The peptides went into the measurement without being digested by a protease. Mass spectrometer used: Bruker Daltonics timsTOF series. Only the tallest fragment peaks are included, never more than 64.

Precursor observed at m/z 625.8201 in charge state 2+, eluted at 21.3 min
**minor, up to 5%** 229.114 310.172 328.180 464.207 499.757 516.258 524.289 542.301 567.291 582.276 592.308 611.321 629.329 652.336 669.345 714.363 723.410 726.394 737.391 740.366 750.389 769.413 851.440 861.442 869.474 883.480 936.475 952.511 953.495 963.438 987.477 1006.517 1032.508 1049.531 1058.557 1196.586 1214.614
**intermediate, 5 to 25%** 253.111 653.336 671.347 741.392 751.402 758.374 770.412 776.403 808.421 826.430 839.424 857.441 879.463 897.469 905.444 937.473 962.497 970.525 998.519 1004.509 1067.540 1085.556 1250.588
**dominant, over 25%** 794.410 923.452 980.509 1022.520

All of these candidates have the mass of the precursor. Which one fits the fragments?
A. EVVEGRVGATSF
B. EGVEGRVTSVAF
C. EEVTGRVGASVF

It's A: EVVEGRVGATSF. Count of matched b and y ions: 13 for A, 2 for B and 1 for C.

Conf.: 99%
Marked peaks:
y2 +SF: 253.11
y7: 737.39
y8 +G: 794.41
y9 +E: 923.45
y10 +V: 1022.52
b2 +EV: 229.11
b3 +V: 328.18
b7: 769.41
b8 +G: 826.43
b9 +A: 897.47
b10 +T: 998.52
b10^2: 499.76
b11 +S: 1085.56
y5-H2O: 464.21
y8-H2O: 776.40
y9-H2O: 905.44
y10-H2O: 1004.51
b3-H2O: 310.17
b6-H2O: 652.34
b6-NH3: 653.34
b7-H2O: 751.40
b8-H2O: 808.42
b9-H2O: 879.46
b10-H2O: 980.51
b11-H2O: 1067.54
a9: 869.47
a10: 970.53